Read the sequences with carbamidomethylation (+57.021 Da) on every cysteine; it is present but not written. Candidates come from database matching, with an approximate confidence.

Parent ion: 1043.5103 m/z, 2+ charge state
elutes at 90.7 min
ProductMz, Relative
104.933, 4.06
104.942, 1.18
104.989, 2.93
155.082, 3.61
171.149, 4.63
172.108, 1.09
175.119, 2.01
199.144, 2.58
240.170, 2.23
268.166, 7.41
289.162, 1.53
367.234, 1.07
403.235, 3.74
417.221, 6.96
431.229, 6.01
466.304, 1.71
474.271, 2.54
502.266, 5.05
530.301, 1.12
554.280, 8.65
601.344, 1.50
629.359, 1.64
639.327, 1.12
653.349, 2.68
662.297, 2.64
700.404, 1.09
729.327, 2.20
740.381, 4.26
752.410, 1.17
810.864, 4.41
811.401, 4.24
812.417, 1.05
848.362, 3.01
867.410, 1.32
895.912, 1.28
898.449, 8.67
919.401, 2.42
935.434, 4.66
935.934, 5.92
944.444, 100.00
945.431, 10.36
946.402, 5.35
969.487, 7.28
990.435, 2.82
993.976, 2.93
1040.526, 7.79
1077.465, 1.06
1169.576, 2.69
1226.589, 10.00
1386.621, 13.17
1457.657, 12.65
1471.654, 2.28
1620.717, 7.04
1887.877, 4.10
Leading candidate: VVPGLYACGEAASASVHGANR 99%
Matched intensity: 82%
Cleavages seen: 18 of 20
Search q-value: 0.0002
Protein: Succinate dehydrogenase [ubiquinone] flavoprotein subunit, mitochondrial (SDHA, Q9YHT1)
Ions assigned: 155.08: int. PG, 171.15: a2, 175.12: y1, 199.14: b2, 268.17: int. PGL, 289.16: y2, 367.23: int. VPGL, 417.22: y4, 431.23: int. PGLY, 466.30: b5, 502.27: int. PGLYA, 554.28: y5, 653.35: y6, 662.30: int. PGLYAC, 700.40: b7, 729.33: y15^2+, 740.38: y7, 810.86: y16^2+, 867.41: y17^2+, 895.91: y18^2+, 898.45: y9, 935.43: y19-H2O^2+, 935.93: y19-NH3^2+, 944.44: y19^2+, 969.49: y10, 993.98: y20^2+, 1040.53: y11, 1169.58: y12, 1226.59: y13, 1386.62: y14, 1457.66: y15, 1620.72: y16, 1887.88: y19

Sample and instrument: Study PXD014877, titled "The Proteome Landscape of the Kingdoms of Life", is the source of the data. Recorded for this sample: organism: Gallus gallus; fraction: high-pH fraction 7. Enzyme: trypsin. Spectra from Q Exactive, fragmentation method HCD.